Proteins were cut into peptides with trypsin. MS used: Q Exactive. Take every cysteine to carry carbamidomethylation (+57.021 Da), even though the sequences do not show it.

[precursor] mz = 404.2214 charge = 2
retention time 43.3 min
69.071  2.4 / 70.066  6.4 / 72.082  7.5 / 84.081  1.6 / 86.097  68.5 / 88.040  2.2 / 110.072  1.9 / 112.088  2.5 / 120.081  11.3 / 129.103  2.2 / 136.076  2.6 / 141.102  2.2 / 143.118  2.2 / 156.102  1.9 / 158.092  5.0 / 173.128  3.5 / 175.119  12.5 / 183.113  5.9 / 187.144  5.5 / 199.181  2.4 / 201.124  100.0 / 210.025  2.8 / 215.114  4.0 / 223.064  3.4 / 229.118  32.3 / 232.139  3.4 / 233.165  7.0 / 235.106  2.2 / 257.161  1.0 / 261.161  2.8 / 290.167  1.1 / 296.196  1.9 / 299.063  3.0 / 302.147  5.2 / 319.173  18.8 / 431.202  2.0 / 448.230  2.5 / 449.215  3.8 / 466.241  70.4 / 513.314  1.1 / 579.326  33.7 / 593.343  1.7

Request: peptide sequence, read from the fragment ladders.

Precursor record: m/z 404.2214 | charge 2+ | neutral mass 806.428 Da.

Starting from water plus a proton (19.018), the y series reads from the C-terminus:
y1 175.119: +156.101 = R
y2 232.139: +57.020 = G
y3 319.173: +87.034 = S
y4 466.241: +147.068 = F
y5 579.326: +113.085 = L/I
From: last y ion; to: whole peptide (MH+); difference: 228.11 = a gap that fits D + L/I, or E + V, or M + P (order open)

Combined: [228.11]LFSGR. These steps give only the mass of each gap. Read L as L or I.

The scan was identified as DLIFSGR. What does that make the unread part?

Gap 228.11 -> DL (228.111)
Total: 806.429 Da calculated, 806.428 Da from the precursor.

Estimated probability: 0.99
Peak identities: 86.097 (Imm-L/I), 88.040 (a1), 112.088 (Imm-R-NH3), 120.081 (Imm-F), 158.092 (y1-NH3), 175.119 (y1), 201.124 (a2), 215.114 (y2-NH3), 229.118 (b2), 232.139 (y2), 233.165 (int(IF-CO)), 235.106 (int(FS)), 261.161 (int(IF)), 290.167 (y5++), 302.147 (y3-NH3), 319.173 (y3), 448.230 (y4-H2O), 449.215 (y4-NH3), 466.241 (y4), 579.326 (y5)